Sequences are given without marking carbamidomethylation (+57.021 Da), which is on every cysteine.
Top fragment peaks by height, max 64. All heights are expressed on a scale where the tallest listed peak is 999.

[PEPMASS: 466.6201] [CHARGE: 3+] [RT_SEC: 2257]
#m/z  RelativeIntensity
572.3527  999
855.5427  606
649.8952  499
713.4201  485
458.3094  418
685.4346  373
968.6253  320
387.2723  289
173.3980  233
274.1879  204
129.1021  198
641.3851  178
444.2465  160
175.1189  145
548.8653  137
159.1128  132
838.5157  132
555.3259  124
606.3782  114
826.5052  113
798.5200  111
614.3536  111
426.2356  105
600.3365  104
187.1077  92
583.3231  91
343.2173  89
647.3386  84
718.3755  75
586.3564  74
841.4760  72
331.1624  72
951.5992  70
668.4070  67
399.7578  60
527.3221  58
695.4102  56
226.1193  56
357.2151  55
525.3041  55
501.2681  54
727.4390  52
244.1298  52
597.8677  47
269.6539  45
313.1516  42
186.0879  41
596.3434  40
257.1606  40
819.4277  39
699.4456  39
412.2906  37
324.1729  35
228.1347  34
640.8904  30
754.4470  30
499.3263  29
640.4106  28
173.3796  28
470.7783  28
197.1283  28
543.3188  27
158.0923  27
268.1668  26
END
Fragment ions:
572.35  y5
855.54  y8
649.90  y12^2+
713.42  b7
458.31  y4
685.43  y6
968.63  y9
387.27  y3
274.19  y2
641.39  y12-NH3^2+
444.25  internal SDKL
175.12  y1
548.87  y10^2+
159.11  a2
838.52  y8-NH3
555.33  y5-NH3
606.38  y11^2+
826.51  b8
798.52  y7
600.34  b6
187.11  b2
331.16  internal SDK
951.60  y9-NH3
668.41  y6-NH3
695.41  b7-H2O
357.22  b7^2+
525.30  b5-H2O
244.13  internal DK
597.87  y11-NH3^2+
313.15  internal SDK-H2O
186.09  internal NA
257.16  y2-NH3
412.29  internal KLGL
228.13  internal LN
640.89  y12-H2O^2+
470.78  b9^2+
543.32  b5
158.09  y1-NH3
Peptide matches:
* VSDKLGLLNALVR [firm, 99%]
Mods: none
Precursor error: -1.2 ppm
Source protein: Phosphoglycerate kinase (pgk, A0A0D8FUS2)
Order not fixed by the main ion series: none

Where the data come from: The sample under study is from Ferrimicrobium acidiphilum DSM 19497. Conditions of this sample: run type: fraction series; strain: DSM 19497; material: cells; fraction: basic reverse phase fraction 04. Digestion: trypsin. Instrument: Orbitrap Fusion, HCD.